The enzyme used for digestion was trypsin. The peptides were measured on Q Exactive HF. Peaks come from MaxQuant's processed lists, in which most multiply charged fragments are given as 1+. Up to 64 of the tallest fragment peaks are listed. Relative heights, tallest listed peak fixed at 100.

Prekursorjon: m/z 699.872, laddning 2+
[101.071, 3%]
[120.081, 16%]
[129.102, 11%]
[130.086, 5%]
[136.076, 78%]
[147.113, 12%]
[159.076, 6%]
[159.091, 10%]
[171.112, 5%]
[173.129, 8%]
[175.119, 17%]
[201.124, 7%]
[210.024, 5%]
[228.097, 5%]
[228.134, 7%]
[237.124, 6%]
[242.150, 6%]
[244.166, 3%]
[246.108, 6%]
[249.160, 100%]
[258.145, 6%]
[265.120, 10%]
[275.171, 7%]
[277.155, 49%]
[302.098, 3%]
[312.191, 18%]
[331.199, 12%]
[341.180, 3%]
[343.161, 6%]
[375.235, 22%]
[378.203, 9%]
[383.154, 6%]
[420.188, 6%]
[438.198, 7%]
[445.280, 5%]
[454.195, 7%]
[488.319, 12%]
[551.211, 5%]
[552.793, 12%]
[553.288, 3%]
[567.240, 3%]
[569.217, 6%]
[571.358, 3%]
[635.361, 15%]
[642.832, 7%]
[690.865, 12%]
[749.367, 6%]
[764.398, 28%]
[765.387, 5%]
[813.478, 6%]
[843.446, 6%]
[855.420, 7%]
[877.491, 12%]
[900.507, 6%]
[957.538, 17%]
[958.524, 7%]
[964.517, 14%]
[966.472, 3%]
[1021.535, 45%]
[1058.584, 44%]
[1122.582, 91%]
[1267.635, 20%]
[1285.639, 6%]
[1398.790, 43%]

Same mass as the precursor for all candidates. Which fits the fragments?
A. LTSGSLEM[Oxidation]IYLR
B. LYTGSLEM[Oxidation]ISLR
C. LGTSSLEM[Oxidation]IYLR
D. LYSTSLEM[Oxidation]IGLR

Answer: B

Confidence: 99%
Labelled peaks:
Y immonium 136.076
TG internal 159.076
SL-CO internal 173.129
y1 175.119
SL internal 201.124
TGS-H2O internal 228.097
YT-CO internal 237.124
TGS internal 246.108
a2 249.160
GSL internal 258.145
YT internal 265.120
b2 277.155
y3 375.235
b3 378.203
y4 488.319
y10-H2O^2+ 552.793
y10-NH3^2+ 553.288
y5-CH4SO 571.358
y5 635.361
parent-H2O^2+ 690.865
y6 764.398
y7-CH4SO 813.478
y9-CH4SO 957.538
y8 964.517
y9 1021.535
y10-CH4SO 1058.584
y10 1122.582
y11-H2O 1267.635
y11 1285.639